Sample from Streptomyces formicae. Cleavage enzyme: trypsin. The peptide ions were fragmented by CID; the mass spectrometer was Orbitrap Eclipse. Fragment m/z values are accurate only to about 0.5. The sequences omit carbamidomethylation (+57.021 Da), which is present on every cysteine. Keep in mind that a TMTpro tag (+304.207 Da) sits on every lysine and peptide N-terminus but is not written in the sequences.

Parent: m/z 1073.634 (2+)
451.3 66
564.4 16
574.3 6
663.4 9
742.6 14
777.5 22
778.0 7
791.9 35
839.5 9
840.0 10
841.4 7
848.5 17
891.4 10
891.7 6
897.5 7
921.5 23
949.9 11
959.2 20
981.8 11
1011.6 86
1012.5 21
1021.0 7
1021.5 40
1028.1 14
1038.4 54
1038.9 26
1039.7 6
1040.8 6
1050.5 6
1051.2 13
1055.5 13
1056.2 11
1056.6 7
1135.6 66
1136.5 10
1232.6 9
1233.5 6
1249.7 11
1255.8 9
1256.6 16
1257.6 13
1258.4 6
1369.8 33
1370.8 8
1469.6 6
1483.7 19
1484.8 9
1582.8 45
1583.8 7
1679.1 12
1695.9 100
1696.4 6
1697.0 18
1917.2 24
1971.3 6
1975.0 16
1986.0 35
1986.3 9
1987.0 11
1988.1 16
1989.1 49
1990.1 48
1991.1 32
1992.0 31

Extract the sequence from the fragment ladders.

Taking the precursor at m/z 1073.634 with its charge of 2+, we get a neutral mass of 2145.253 Da.

For the y series, read from the C-terminus and start from water plus a proton (19.018):
y1 451.3: +432.3 = K(+304.21)
y2 564.4: +113.1 = L/I
y3 663.4: +99.0 = V
y4 777.5: +114.1 = N
y5 891.7: +114.2 = N
y6 1038.4: +146.7 = F
y7 1135.6: +97.2 = P
y8 1249.7: +114.1 = N
From the final y ion to the whole peptide (MH+): 896.6 = possibly C(+57.02) + K(+304.21), after taking off the terminal +304.21

Take a proton (1.007) as the start and read the b series from the N-terminus:
b2 897.5: +896.5 = possibly C(+57.02) + K(+304.21), after taking off the terminal +304.21
b3 1011.6: +114.1 = N
b5 1255.8: +244.2 = possibly D + E, or F + P, or L/I + M, or M(+15.99) + P
b6 1369.8: +114.0 = N
b7 1483.7: +113.9 = N
b8 1582.8: +99.1 = V
b9 1695.9: +113.1 = L/I
MH+ minus water minus the last b ion: 432.4 = K(+304.21)

Partial sequence: [896.5]NPFNNVLK. Each L may be isoleucine.

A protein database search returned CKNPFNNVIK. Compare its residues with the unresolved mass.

- [TMTpro]-C[Carbamidomethyl]K[TMTpro]: calculated 896.540, observed 896.5
Its calculated mass is 2145.255 Da, and the precursor gives 2145.253.

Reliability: very strong
Ions assigned: y1 = 451.3; y2 = 564.4; y3 = 663.4; b7^2 = 742.6; y4 = 777.5; b8^2 = 791.9; y9^2 = 841.4; b9^2 = 848.5; y5 = 891.7; b2 = 897.5; b3 = 1011.6; b3 13C = 1012.5; y6 = 1038.4; y7 = 1135.6; y7 13C = 1136.5; y8-NH3 = 1232.6; y8-NH3 13C = 1233.5; y8 = 1249.7; b5 = 1255.8; b6 = 1369.8; b6 13C = 1370.8; b7 = 1483.7; b7 13C = 1484.8; b8 = 1582.8; b8 13C = 1583.8; b9 = 1695.9